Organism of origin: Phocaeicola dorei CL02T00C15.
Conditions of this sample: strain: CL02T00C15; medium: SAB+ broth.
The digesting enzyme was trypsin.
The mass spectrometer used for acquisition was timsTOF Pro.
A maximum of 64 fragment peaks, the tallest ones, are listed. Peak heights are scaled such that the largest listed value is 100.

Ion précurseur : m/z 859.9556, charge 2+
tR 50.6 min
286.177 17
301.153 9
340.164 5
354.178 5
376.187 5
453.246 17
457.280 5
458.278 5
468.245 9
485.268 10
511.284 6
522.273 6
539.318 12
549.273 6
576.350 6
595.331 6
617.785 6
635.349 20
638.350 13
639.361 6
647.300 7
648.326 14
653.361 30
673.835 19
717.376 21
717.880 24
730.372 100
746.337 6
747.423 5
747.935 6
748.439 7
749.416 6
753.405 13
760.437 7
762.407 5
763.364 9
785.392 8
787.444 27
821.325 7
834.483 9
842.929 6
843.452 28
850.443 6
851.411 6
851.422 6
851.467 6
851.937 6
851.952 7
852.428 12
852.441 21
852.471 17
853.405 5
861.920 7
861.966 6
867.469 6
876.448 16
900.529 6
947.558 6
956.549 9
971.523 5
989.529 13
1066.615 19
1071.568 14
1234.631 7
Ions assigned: 730.372 y6, 843.452 y7 +I, 956.549 y8 +L, 1071.568 y9 +D, 1234.631 y10 +Y, 753.405 y13++ +SAL, 301.153 b3 +VNS, 485.268 b5 +AL, 648.326 b6 +Y, 763.364 b7 +D, 876.448 b8 +L, 989.529 b9 +I, 354.178 b4-H2O, 468.245 b5-NH3, 746.337 b7-NH3, 971.523 b9-H2O, 457.280 a5, 851.422 precursor-NH3++
ID: VNSALYDLIPETDIR
Estimated probability: 99%
Lower-ranked matches: none found
Mods: none
Monoisotopic mass: 1717.8887 Da
Residues whose order the peaks leave open: V1-N2, A4-L5, P10-R15